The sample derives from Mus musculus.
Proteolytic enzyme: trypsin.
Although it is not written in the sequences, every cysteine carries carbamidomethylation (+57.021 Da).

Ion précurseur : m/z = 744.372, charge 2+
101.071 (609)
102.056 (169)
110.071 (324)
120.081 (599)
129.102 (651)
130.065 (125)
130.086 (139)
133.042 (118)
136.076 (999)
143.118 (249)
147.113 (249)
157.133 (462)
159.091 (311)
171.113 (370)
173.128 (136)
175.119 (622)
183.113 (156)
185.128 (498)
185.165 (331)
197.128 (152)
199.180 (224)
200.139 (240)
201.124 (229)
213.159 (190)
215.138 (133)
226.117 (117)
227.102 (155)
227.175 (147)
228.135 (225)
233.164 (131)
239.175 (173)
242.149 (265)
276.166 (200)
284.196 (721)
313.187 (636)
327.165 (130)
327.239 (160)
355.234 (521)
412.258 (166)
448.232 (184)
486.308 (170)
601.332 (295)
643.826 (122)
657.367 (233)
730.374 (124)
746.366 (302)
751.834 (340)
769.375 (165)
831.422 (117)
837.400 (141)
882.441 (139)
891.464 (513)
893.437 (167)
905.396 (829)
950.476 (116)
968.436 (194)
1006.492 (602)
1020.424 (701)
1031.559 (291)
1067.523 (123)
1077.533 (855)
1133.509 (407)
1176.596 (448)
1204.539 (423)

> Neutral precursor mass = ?
It is 1486.729 Da, since (m/z − 1.00728) × 2 gives that value.

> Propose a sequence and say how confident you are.
GLIALDCPAELCR (0.99)

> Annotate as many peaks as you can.
102.06 -> imm E | 133.04 -> imm C(cam) | 143.12 -> a2 | 171.11 -> b2 | 175.12 -> y1 | 284.20 -> b3 | 327.24 -> a4 | 355.23 -> b4 | 448.23 -> y3 | 905.40 -> y7 | 1020.42 -> y8 | 1133.51 -> y9 | 1204.54 -> y10

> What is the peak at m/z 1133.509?
It is y9 at m/z 1133.509: the last 9 residues (LDCPAELCR), charge 1+.

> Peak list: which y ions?
y1, y3, y7, y8, y9 and y10.